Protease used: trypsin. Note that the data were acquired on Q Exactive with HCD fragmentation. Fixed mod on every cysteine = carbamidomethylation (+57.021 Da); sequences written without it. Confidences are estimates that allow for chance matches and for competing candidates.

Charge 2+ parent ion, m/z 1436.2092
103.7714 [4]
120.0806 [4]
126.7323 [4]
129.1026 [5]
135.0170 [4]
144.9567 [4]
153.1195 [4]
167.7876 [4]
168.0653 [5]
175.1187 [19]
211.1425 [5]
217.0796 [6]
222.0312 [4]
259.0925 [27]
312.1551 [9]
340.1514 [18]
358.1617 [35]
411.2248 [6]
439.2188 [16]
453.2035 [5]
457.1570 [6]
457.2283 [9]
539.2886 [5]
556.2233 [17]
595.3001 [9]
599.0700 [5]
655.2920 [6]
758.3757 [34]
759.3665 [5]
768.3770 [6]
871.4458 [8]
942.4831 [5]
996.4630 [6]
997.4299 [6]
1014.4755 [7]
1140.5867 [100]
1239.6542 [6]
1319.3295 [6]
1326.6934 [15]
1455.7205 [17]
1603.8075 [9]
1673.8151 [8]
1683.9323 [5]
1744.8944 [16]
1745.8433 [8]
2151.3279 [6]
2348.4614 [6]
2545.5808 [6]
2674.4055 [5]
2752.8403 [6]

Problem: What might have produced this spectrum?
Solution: EEVVSELGNGIAAFESVPTAIYCFLR (99%)

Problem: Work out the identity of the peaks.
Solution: 175.1187 is y1 | 595.3001 is y4 | 758.3757 is y5 | 871.4458 is y6 | 942.4831 is y7 | 1140.5867 is y9 | 1239.6542 is y10 | 1326.6934 is y11 | 1455.7205 is y12 | 1673.8151 is y14 | 1744.8944 is y15 | 259.0925 is b2 | 358.1617 is b3 | 457.2283 is b4 | 1014.4755 is b10 | 340.1514 is b3-18 | 439.2188 is b4-18 | 655.2920 is b6-18 | 768.3770 is b7-18 | 996.4630 is b10-18 | 997.4299 is b10-17 | 217.0796 is int(SE) | 120.0806 is F immonium

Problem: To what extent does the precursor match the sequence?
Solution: The m/z should be 1436.2153 in theory, so the error is -4.2 ppm.

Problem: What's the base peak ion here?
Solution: m/z 1140.5867 represents y9, namely the last 9 residues (PTAIYCFLR), charge 1+.

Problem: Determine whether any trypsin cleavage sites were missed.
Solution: There are none.

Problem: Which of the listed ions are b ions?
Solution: b2, b3, b4 and b10.